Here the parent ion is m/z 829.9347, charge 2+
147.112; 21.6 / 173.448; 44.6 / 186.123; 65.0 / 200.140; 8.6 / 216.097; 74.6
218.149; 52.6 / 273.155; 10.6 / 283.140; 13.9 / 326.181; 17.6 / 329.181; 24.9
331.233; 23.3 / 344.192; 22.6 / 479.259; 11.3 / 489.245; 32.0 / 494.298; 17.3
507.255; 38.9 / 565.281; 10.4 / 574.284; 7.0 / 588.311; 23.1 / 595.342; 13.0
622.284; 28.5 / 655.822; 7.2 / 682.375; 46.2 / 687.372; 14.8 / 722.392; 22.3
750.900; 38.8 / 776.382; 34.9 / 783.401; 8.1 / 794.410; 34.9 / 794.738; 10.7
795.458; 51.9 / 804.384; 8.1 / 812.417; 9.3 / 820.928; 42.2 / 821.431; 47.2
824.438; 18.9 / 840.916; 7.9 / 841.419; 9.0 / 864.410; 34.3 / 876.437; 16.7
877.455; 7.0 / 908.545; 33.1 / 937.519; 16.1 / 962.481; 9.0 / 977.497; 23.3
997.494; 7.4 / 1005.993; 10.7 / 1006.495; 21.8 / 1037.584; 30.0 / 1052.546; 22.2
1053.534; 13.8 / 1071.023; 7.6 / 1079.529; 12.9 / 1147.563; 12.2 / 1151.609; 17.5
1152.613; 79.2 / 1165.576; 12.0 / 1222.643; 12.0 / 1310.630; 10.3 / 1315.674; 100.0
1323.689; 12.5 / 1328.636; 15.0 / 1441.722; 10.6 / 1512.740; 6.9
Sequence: ASGKYDEILSTYIAK 99%
Modified residues: none
Chemical formula: C75H119N17O25
Calculated mass: 1657.8563 Da
Error: -0.9 ppm
Intensity explained: 72%
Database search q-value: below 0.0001
Protein match: Transporter substrate-binding domain-containing protein (WMQ36_16175, A0ABV1D9S9)
Position in protein: 267-281
Organism: Enterocloster hominis
Measured neutral mass: 1657.855 Da
Stretches of unproven order: none
Ions assigned: 147.112 y1 | 186.123 int. GK | 200.140 y2-H2O | 216.097 b3 | 218.149 y2 | 273.155 int. SGK | 326.181 b4-H2O | 331.233 y3 | 344.192 b4 | 479.259 a5 | 489.245 b9++ | 494.298 y4 | 507.255 b5 | 574.284 b11-H2O++ | 595.342 y5 | 622.284 b6 | 655.822 b12-H2O++ | 682.375 y6 | 722.392 y12++ | 750.900 y13++ | 794.410 y14++ | 795.458 y7 | 820.928 precursor-H2O++ | 821.431 precursor-NH3++ | 864.410 b8 | 908.545 y8 | 977.497 b9 | 1037.584 y9 | 1147.563 b11-H2O | 1152.613 y10 | 1165.576 b11 | 1310.630 b12-H2O | 1315.674 y11 | 1328.636 b12 | 1441.722 b13 | 1512.740 b14
Likely also present: SQIFSTAADNQTAVDIHVVQGER, 3+, precursor 829.41. Ions: 329.181 b3 | 588.311 y5 | 687.372 y6 | 824.438 y7 | 937.519 y8 | 1052.546 y9 | 1151.609 y10 | 1222.643 y11

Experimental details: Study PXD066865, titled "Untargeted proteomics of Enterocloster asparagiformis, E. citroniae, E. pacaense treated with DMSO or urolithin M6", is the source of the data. Experimental condition: material: cell lysate; treatment: vehicle (DMSO); time: 4 h. Proteins were proteolysed with trypsin. Data acquired on Orbitrap Fusion.